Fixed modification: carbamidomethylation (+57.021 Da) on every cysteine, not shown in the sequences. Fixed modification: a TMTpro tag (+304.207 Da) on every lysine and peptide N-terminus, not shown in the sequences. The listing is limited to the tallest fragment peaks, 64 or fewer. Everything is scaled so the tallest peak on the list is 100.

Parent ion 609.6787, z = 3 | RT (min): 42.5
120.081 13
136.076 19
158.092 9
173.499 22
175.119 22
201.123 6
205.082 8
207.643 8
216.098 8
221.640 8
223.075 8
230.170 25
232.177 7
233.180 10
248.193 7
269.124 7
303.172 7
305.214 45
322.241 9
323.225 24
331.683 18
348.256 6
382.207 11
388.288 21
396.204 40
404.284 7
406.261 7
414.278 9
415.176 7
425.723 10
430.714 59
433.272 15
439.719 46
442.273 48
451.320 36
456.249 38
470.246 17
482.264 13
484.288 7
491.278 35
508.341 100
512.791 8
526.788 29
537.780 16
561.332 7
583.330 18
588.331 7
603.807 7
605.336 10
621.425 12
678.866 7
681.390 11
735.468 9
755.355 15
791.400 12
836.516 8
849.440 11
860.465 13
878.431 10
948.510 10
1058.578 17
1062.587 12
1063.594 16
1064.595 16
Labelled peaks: 451.32 -> y1 +K | 508.34 -> y2 +G | 621.43 -> y3 +I | 735.47 -> y4 +N | 836.52 -> y5 +T | 442.27 -> b1 +H | 221.64 -> b1^2 | 605.34 -> b2 +Y | 303.17 -> b2^2 | 331.68 -> b3^2 +G | 791.40 -> b4 +E | 396.20 -> b4^2 | 878.43 -> b5 +S | 439.72 -> b5^2 | 603.81 -> b8^2 +ITN | 430.71 -> b5-18^2 | 537.78 -> b7-18^2 | 414.28 -> a1 | 201.12 -> SI internal | 216.10 -> TN internal | 136.08 -> imm(Y) | 305.21 -> cleaved tag
Matches:
1) HYGESITNIGK 0.99
Monoisotopic mass: 1826.0183 Da | Precursor error: -2.2 ppm | Matched intensity: 48% | Bond coverage: 10 of 10 | Protein: DDHD domain containing 1 (Ddhd1, A0A8I5ZSB2) | Location: 751-761 | Precursor neutral mass: 1826.014 Da | Stretches of unproven order: none

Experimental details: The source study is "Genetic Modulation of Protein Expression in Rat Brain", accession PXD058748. Sampled organism(s): Rattus norvegicus. Protein cleavage by trypsin. Fragmentation: HCD; instrument: Orbitrap Fusion.